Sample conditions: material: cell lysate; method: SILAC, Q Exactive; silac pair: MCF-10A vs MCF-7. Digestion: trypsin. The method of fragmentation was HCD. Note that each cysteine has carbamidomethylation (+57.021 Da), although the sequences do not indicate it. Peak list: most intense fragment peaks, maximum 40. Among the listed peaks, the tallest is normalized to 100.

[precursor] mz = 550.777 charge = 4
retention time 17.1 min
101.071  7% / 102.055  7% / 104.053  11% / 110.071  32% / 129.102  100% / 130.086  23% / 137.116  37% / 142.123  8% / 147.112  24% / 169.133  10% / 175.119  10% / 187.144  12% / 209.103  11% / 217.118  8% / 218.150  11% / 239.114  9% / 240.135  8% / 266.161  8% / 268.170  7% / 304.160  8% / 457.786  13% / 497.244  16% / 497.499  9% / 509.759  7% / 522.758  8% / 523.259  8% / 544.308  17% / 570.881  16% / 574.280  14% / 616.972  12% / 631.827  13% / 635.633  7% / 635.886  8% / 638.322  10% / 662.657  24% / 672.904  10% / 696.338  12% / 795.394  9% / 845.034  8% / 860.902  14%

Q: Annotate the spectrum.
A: y1 +K 147.11, y2 +A 218.15, y9++ 509.76, y10++ +E 574.28, y11++ +K 638.32, y14++ +EAN 795.39, y15++ +M 860.90, y16+++ +K 616.97, y17+++ +H 662.66, y17++++ 497.24, y18+++ +T 696.34, y1-H2O 129.10, y1-NH3 130.09, a2 187.14, imm(Q) 101.07, imm(E) 102.06, imm(M) 104.05, imm(H) 110.07, y17++++ iso1 497.50

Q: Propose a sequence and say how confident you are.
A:
  LTHKMEANKENREAQMAAK | 99%